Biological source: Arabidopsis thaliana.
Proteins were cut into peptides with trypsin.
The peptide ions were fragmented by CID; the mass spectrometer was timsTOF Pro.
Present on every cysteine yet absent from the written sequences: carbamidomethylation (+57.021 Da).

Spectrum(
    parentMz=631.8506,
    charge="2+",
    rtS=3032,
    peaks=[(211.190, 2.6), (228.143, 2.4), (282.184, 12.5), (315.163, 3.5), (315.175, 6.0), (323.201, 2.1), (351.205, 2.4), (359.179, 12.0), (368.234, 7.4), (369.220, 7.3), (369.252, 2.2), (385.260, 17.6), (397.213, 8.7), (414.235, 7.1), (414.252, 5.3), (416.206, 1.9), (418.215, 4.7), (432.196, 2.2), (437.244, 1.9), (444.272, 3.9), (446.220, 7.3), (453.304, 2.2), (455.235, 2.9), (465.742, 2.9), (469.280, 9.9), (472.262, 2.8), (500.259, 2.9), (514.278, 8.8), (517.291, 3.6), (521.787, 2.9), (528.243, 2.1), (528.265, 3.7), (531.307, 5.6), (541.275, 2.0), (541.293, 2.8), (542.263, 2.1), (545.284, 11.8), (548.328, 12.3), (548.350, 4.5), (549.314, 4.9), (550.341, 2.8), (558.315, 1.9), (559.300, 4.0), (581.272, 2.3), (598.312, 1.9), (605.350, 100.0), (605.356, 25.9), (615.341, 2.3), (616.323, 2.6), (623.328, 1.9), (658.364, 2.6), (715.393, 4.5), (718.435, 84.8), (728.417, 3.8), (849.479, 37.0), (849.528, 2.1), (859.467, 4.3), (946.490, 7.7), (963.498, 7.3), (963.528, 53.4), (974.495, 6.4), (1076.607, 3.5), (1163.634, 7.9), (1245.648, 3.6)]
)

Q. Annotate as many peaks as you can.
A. 605.350 y5; 718.435 y6; 963.528 y8; 849.479 y7; 385.260 y3; 282.184 b3-H2O; 548.328 y4; 359.179 LNM internal; 545.284 b5; 397.213 b4-NH3; 1163.634 y10; 946.490 y8-NH3; 368.234 y3-NH3; 414.235 b4; 531.307 y4-NH3; 715.393 b7; 528.265 b5-NH3; 517.291 a5; 1076.607 y9; 472.262 LNML internal; 658.364 b6; 351.205 y6-NH3(2+)

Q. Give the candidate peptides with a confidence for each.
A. VSLNMLGYPLR (confidence 99%)

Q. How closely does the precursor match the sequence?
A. From the calculated m/z, 631.8499, an error of +1.1 ppm follows.